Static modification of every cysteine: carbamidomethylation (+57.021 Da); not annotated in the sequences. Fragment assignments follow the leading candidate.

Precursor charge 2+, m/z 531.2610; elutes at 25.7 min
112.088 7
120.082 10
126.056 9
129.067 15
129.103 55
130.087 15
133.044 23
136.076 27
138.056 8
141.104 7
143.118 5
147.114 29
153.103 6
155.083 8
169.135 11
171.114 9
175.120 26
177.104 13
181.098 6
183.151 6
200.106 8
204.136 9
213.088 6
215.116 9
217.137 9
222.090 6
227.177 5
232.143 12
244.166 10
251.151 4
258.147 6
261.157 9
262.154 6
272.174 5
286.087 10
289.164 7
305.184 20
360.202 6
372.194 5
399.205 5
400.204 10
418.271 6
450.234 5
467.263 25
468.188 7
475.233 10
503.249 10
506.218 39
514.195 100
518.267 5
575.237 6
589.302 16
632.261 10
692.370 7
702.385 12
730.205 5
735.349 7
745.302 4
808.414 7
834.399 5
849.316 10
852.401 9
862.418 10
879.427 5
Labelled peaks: [(129.103, "y1-H2O"), (147.114, "y1"), (133.044, "immonium C(cam)"), (589.302, "y5"), (130.087, "y1-NH3"), (129.067, "b2"), (702.385, "y6"), (862.418, "y7"), (261.157, "y2"), (200.106, "b3"), (518.267, "y4"), (372.194, "y3-H2O")]
Proposed peptide: AGACLAQENK
Estimated probability: 0.99
Chemical formula: C42H72N14O16S | Precursor error: +9.7 ppm | Explained intensity: 26% | Cleavages seen: 7 of 9

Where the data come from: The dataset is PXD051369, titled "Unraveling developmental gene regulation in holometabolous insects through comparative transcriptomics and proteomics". Material from Bombyx mori was analysed. Sample conditions: material: whole animal; time: egg, freshly laid (white); stage: egg. The protein sample was treated with trypsin for digestion. Fragment spectra were generated by HCD and measured on Orbitrap Exploris 480.